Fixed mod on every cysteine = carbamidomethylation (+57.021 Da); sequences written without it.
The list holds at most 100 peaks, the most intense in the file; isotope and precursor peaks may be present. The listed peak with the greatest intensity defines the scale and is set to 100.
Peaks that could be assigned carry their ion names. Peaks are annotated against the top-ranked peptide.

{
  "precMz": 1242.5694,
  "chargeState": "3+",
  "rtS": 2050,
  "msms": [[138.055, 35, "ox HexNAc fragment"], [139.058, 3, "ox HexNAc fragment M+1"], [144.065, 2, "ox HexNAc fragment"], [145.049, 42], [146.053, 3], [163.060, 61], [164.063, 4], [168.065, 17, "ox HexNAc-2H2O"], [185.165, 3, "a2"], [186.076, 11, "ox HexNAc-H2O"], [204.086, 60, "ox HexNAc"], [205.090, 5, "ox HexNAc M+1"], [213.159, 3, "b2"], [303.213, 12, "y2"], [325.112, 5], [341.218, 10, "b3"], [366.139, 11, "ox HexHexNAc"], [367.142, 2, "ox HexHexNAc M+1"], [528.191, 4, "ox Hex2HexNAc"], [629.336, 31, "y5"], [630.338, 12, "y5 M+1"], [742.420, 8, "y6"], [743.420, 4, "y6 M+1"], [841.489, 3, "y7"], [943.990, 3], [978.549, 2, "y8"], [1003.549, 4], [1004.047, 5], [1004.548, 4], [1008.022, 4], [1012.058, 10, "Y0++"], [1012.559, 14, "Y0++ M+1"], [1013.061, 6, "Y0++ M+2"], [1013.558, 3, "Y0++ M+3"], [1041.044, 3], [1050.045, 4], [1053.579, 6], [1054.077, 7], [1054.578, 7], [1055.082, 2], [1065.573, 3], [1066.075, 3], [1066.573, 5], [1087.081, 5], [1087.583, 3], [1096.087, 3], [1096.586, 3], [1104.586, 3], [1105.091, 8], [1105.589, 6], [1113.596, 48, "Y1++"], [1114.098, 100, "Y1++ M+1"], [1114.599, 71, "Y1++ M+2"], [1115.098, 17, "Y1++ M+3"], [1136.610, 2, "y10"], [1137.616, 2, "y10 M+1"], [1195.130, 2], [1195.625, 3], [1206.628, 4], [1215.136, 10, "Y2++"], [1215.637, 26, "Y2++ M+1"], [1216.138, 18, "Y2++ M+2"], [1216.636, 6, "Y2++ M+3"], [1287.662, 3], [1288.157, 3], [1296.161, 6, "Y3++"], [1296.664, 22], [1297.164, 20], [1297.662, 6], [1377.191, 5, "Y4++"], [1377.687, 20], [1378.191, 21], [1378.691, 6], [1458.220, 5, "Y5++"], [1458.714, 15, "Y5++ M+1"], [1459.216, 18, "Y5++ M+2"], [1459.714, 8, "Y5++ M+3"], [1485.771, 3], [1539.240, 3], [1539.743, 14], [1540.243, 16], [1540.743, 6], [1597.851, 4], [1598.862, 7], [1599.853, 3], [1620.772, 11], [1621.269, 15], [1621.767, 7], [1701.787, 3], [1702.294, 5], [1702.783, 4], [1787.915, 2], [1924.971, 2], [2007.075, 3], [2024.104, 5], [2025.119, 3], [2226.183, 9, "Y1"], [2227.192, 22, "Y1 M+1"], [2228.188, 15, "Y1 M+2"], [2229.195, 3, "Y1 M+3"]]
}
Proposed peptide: LVQVGIYN(+1702.58)GTHVIPNDRK 90%
PTMs: an N-glycan of composition HexNAc2Hex8 on N8
Theoretical neutral mass: 3724.6824 Da
Mass error: +1.1 ppm
Intensity explained: 61%
Cleavages seen: 8 of 17
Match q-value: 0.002
Protein match: Glutamate receptor ionotropic, NMDA 1 (Grin1, P35438)
Protein positions: 361-378
Precursor neutral mass: 3724.686 Da

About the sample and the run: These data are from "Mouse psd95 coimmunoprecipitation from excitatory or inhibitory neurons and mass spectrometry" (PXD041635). Sample organism: Mus musculus. GFP nanobody immunoisolation; DTT reduction, IAA alkylation, TCA/acetone precipitation, trypsin/LysC digestion, HLB desalting; 20% of peptides analysed by nano-LC-MS/MS on a Q Exactive Plus with an 85 min gradient. Experimental condition: genotype: PSD95-GFP knock-in, Cre in vGAT inhibitory neurons; neuron type: inhibitory; extract: GFP nanobody pull-down of PSD95 complexes. Enzymatic digestion was performed using trypsin. Method used for fragmentation: HCD.